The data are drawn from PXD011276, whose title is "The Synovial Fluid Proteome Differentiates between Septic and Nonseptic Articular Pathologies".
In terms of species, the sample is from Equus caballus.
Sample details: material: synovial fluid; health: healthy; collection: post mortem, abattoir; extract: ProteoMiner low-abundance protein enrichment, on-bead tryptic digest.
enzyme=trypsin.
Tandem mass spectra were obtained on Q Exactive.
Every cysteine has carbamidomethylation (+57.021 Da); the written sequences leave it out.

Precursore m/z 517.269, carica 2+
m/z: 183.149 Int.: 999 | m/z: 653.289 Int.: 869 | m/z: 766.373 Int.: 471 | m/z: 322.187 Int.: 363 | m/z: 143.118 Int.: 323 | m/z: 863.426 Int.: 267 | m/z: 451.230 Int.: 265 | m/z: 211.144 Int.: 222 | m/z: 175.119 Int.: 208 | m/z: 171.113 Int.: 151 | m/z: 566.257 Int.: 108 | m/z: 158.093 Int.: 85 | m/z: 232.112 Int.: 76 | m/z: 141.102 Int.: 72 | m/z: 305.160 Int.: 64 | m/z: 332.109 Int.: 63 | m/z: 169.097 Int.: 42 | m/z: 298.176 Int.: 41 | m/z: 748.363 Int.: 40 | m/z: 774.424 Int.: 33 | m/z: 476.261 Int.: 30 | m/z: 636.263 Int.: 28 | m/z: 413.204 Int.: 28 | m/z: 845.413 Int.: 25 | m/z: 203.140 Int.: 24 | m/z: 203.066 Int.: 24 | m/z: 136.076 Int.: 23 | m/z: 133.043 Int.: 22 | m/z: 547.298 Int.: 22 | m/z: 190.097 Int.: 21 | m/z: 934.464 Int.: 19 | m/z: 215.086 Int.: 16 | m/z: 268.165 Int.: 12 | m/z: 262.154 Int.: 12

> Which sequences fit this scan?
  VAPLSDEFR (0.99)

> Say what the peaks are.
- 183.15: internal PL-CO
- 653.29: y5
- 766.37: y6
- 322.19: y2
- 143.12: a2
- 863.43: y7
- 451.23: y3
- 211.14: internal PL
- 175.12: y1
- 171.11: b2
- 566.26: y4
- 158.09: y1-NH3
- 141.10: internal AP-CO
- 305.16: y2-NH3
- 332.11: internal SDE
- 169.10: internal AP
- 298.18: internal PLS
- 748.36: y6-H2O
- 636.26: y5-NH3
- 413.20: internal PLSD
- 845.41: y7-H2O
- 203.07: internal SD
- 934.46: y8
- 268.17: b3

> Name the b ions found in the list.
b2 and b3.

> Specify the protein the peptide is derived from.
Apolipoprotein A-I (APOA1, A0A3Q2KK07), residues 120 to 128.